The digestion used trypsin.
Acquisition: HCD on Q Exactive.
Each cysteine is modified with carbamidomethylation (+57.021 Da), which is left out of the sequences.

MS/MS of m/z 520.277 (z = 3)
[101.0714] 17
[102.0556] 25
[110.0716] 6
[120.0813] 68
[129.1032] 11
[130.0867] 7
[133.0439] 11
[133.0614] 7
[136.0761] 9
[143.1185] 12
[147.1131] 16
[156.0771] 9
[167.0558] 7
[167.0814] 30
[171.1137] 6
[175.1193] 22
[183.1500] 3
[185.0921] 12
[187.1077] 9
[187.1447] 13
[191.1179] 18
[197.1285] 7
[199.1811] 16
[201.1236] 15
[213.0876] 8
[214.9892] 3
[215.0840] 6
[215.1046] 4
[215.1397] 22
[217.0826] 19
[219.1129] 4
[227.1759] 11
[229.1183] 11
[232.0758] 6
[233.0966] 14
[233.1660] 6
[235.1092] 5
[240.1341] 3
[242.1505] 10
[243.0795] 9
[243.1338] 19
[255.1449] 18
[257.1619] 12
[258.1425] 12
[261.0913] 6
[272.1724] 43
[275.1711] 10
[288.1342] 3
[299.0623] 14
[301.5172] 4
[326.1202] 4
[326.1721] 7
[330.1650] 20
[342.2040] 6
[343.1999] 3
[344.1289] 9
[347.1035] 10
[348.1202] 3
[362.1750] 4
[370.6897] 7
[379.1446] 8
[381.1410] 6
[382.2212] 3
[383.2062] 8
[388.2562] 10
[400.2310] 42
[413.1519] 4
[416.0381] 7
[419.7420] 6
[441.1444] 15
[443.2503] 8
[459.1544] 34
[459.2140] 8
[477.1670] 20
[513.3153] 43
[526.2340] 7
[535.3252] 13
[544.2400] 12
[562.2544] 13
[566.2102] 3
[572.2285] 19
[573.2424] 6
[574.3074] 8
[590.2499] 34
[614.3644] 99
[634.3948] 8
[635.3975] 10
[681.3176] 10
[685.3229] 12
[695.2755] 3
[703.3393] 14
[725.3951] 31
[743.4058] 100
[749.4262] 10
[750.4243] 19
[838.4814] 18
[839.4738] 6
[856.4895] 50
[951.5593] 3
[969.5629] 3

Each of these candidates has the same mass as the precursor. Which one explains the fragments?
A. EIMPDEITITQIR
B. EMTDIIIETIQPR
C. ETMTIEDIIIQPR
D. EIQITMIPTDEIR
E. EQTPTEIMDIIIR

Option B. In terms of matched b and y ions, the counts are 2 for A, 12 for B, 5 for C, 2 for D and 1 for E.

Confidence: 99%
Interpreted peaks:
  101.07 Imm-Q
  102.06 a1
  175.12 y1
  187.14 internal-TI-CO
  197.13 internal-TI-H2O
  199.18 internal-II-CO
  201.12 internal-DI-CO
  215.14 internal-TI
  217.08 internal-TD
  227.18 internal-II
  229.12 internal-DI
  233.10 a2
  242.15 internal-IQ
  243.08 b2-H2O
  243.13 internal-IE
  255.14 y2-NH3
  257.16 y4++
  261.09 b2
  272.17 y2
  330.17 internal-TDI
  342.20 internal-DII
  343.20 internal-TIQ
  344.13 b3-H2O
  348.12 internal-MTD
  382.22 y3-H2O
  383.21 y3-NH3
  400.23 y3
  419.74 y7-H2O++
  443.25 internal-TDII
  459.15 b4-H2O
  477.17 b4
  513.32 y4
  562.25 a5
  590.25 b5
  614.36 y5
  685.32 b6-H2O
  703.34 b6
  725.40 y6-H2O
  743.41 y6
  838.48 y7-H2O
  856.49 y7
  951.56 y8-H2O
Looks chimeric with: AFCADQLDVFLQK [z=3] - y1 147.11, b2 219.11, y2 275.17, b3 379.14, y3 388.26, y4 535.33, y5 634.39